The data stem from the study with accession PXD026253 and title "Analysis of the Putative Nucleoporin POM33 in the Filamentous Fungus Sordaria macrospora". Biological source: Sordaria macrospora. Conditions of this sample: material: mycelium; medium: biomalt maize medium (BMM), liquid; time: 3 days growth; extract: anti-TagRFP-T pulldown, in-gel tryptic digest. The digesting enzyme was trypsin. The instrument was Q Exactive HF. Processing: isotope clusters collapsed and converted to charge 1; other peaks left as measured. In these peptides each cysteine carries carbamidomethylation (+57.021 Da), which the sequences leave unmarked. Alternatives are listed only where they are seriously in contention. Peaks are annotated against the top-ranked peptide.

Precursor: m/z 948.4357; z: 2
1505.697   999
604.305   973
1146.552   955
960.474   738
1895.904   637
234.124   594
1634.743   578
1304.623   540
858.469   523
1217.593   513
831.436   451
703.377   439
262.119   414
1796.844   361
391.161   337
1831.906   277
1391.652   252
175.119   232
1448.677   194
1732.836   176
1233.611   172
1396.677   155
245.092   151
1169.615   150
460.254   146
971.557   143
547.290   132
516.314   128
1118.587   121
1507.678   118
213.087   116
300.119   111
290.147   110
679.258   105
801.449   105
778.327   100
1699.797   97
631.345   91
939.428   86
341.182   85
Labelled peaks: 175.119 = y1 +R, 290.147 = y2 +D, 460.254 = y4 +GI, 604.305 = y6 +GS, 703.377 = y7 +V, 831.436 = y8 +Q, 960.474 = y9 +E, 1146.552 = y10 +W, 1217.593 = y11 +A, 1304.623 = y12 +S, 1391.652 = y13 +S, 1448.677 = y14 +G, 1505.697 = y15 +G, 1634.743 = y16 +E, 262.119 = b2 +NF, 391.161 = b3 +E, 245.092 = b2-NH3, 234.124 = a2, 939.428 = precursor-H2O++
Best hit: NFEGGSSAWEQVGSGIDR
ID confidence: 90%
Modifications: none; Elemental formula: C80H118N24O30; Calculated monoisotopic mass: 1894.8446 Da; Mass error: +6.5 ppm; Explained intensity: 69%; Source protein: NADH:ubiquinone oxidoreductase 30kDa subunit domain-containing protein (SMACR_00656, A0A8S8ZT10); Order not fixed by the main ion series: N1-F2, G13-S14, G15-I16